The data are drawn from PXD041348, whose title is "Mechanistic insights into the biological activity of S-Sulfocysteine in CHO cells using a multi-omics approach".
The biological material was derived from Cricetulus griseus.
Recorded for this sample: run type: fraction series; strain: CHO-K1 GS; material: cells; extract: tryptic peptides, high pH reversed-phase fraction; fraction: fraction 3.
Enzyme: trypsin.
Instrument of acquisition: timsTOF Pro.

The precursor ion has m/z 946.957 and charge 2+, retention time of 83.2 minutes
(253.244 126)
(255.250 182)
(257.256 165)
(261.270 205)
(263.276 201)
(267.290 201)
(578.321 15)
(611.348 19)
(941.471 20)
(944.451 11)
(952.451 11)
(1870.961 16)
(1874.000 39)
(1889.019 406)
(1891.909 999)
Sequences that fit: {"[TMTpro]-SWVC[Carbamidomethyl]DGSADC[Carbamidomethyl]K[TMTpro]": "high"}
Monoisotopic mass: 1891.9054 Da | Intensity explained: 2% | Backbone bonds with an ion: 3 of 10 | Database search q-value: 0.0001 | Order not fixed by the main ion series: S1-W2, V3-D5, G6-D9, C10-K11
Interpreted peaks: {"611.348": "y2+ +C[Carbamidomethyl]K[TMTpro]", "941.471": "y6+", "578.321": "b2+ +[TMTpro]-SW", "952.451": "b5+ +VC[Carbamidomethyl]D"}